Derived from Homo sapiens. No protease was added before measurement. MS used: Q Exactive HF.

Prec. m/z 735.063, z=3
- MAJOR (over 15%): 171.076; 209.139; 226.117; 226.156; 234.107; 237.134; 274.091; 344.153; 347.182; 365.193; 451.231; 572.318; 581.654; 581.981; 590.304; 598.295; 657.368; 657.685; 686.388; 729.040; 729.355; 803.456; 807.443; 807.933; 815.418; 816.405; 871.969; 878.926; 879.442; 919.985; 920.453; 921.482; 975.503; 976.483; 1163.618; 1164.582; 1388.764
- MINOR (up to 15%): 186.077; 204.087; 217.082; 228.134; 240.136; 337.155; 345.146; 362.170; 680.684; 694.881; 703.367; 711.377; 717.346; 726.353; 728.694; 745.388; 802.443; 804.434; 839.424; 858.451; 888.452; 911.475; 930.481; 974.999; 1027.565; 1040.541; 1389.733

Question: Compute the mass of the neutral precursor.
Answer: By the relation M = (m/z − 1.00728) × 3, M is 2202.167 Da.

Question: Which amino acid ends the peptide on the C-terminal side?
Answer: Q = glutamine.

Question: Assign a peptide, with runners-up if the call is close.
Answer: HVQPQPQPKPQVQLHVQSQ
Confidence: almost certain
Not ruled out: none close

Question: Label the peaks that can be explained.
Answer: 234.107 y2 | 362.170 y3 | 598.295 y5 | 711.377 y6 | 839.424 y7 | 1163.618 y10 | 1388.764 y12 | 694.881 y12^2 | 807.443 y14^2 | 919.985 y16^2 | 237.134 b2 | 365.193 b3 | 590.304 b5 | 815.418 b7 | 803.456 b14^2 | 871.969 b15^2 | 217.082 y2-NH3 | 344.153 y3-H2O | 345.146 y3-NH3 | 921.482 y8-NH3 | 911.475 y16-NH3^2 | 975.503 y17-NH3^2 | 347.182 b3-H2O | 209.139 a2 | 226.117 internal QP | 226.156 internal PK | 228.134 internal VQ | 451.231 internal QPQP

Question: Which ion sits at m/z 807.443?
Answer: m/z 807.443 represents y14^2, namely the last 14 residues (PQPKPQVQLHVQSQ), charge 2+.

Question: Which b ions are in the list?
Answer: b2, b3, b5, b7, b14 and b15.

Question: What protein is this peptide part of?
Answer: Zyxin (ZYX, Q15942), residues 223 to 241.

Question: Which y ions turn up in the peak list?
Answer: y2, y3, y5, y6, y7, y10, y12, y14 and y16.